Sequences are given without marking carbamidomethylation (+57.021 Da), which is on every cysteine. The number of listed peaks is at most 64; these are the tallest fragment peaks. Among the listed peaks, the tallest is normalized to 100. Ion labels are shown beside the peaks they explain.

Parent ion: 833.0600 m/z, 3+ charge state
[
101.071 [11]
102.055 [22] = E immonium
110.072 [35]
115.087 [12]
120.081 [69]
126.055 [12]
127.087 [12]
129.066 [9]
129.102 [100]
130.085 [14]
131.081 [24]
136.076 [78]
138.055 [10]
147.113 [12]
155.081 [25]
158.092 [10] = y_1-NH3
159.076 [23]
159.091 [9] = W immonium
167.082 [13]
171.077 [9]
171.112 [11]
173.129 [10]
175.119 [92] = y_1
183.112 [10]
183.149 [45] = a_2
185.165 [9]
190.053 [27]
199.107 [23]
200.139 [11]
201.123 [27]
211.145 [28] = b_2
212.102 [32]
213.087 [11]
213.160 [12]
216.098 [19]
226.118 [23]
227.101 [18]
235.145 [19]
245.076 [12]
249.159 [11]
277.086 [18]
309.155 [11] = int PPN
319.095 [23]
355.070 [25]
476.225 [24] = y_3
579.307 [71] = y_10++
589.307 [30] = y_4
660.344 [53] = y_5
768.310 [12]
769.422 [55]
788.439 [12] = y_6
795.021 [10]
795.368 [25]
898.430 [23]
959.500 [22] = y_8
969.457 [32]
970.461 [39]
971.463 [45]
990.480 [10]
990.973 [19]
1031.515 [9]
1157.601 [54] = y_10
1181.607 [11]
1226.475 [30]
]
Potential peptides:
1. LPPNTNDEVDEDPTGNKALWDR with an M+1 precursor	probable
Calculated monoisotopic mass: 2495.1565 Da
Organism: Homo sapiens
Precursor neutral mass: 2496.158 Da (M+1 peak)
Order not fixed by the main ion series: L1-P2, P3-D12, P13-T14, G15-N16, W20-D21

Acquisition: The material is from Homo sapiens. Experimental condition: material: fibroblast cells; treatment: interleukin 1-beta; extract: nuclear protein fraction; method: data-dependent LC-MS/MS, Q Exactive, label-free. The proteins were cleaved with trypsin. These are HCD spectra.